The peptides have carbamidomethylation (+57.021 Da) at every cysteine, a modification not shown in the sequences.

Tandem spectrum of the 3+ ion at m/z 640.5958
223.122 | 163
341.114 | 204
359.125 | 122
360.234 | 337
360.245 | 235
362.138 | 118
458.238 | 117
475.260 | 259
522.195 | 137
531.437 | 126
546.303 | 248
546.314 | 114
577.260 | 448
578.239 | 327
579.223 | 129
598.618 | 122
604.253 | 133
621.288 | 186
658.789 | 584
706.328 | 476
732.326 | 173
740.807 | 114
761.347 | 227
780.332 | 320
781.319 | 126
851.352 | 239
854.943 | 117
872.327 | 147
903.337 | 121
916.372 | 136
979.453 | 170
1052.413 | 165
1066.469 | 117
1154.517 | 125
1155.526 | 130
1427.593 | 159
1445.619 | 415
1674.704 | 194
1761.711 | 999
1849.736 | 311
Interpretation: ASSDDQYSSCLCAN[+0.9840]GRK
Estimated confidence: secure, 99%
Next best: none close
PTMs: deamidation on N14 | Bonds covered: 11 of 16 | Observed mass: 1918.766 Da
Explained peaks:
y3+: 360.234
y4-NH3+: 458.238
y4+: 475.260
y5+: 546.303
y10++: 577.260
y11++: 658.789
y6+: 706.328
y13++: 780.332
y16-NH3++: 916.372
y8+: 979.453
y9+: 1066.469
y12-NH3+: 1427.593
y14+: 1674.704
y15+: 1761.711

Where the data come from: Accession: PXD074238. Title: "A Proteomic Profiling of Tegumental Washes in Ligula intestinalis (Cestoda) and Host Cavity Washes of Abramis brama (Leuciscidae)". The sample: extract: PBS wash with protease inhibitors. Peptides were generated by digestion with trypsin. The mass spectrometer was timsTOF Pro.